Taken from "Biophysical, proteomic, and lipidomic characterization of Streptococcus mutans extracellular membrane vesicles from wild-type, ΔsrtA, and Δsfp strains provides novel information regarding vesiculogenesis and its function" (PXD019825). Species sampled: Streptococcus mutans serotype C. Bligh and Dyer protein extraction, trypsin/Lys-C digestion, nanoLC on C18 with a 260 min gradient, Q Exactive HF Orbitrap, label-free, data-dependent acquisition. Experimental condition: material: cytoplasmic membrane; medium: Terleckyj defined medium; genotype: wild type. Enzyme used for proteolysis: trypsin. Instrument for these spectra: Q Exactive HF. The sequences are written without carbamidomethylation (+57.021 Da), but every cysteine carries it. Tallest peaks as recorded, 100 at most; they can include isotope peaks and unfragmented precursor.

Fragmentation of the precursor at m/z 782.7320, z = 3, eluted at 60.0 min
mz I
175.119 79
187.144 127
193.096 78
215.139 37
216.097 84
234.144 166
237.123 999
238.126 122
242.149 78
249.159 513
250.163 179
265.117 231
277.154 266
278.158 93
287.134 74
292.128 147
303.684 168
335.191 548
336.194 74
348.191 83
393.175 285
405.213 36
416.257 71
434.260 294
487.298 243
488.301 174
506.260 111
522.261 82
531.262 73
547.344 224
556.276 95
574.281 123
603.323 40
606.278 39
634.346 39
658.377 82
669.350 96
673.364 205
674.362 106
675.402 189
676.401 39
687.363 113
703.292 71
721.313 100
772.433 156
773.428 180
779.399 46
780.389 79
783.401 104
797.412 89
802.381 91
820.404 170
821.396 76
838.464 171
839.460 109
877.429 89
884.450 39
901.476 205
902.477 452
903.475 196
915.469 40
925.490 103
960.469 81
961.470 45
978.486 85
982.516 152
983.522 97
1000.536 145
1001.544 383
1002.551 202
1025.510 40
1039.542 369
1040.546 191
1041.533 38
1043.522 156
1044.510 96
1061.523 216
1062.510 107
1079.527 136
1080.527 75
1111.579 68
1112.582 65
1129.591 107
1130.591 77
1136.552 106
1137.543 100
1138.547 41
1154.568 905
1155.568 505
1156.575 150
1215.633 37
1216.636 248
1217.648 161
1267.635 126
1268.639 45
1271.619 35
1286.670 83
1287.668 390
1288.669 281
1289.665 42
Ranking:
1) TYQLKGEGTTIDGGSYQLVTSK | near certain, 99%
Modified residues: none | Calculated mass: 2345.1751 Da | Precursor mass error: -0.4 ppm | Share of listed intensity explained: 53% | Bond coverage: 18 of 21 | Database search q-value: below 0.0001 | Source protein: Biofilm regulatory protein A (brpA, Q8DVR0) | Residues: 282-303 | Protein's organism: Streptococcus mutans | Residues whose order the peaks leave open: T1-Y2, G6-E7, S21-K22
Peak identities: 237.12 -> a2, 1154.57 -> y11, 335.19 -> y3, 1155.57 -> y11 isotope, 1039.54 -> y10, 434.26 -> y4, 393.18 -> b3, 265.12 -> b2, 547.34 -> y5, 1061.52 -> b10-H2O, 673.36 -> b6-H2O, 1040.55 -> y10 isotope, 675.40 -> y6, 838.46 -> y7, 820.40 -> b7, 234.14 -> y2, 982.52 -> y9, 1156.58 -> y11 2nd isotope, 292.13 -> int YQ, 1079.53 -> b10, 187.14 -> int TI-CO, 1267.64 -> y12, 238.13 -> a2 isotope, 506.26 -> b4, 839.46 -> y7 isotope, 1062.51 -> b10-NH3, 1136.55 -> y11-H2O, 674.36 -> b6-H2O isotope, 925.49 -> y8, 983.52 -> y9 isotope, 877.43 -> b8, 978.49 -> b9, 658.38 -> y6-NH3, 960.47 -> b9-H2O, 242.15 -> int QL, 1080.53 -> b10 isotope, 336.19 -> y3 isotope, 531.26 -> b10-H2O++, 1268.64 -> y12 isotope, 961.47 -> b9-H2O isotope, 676.40 -> y6 isotope, 634.35 -> b5, 1041.53 -> y20++, 215.14 -> int TI, 405.21 -> int YQL
Apparently also in the isolation window: YIASQVEVADAGALR (2+), giving 175.12 -> y1, 277.15 -> b2, 348.19 -> b3, 487.30 -> y5, 772.43 -> y8, 901.48 -> y9, 1000.54 -> y10, 1215.63 -> y12, 1286.67 -> y13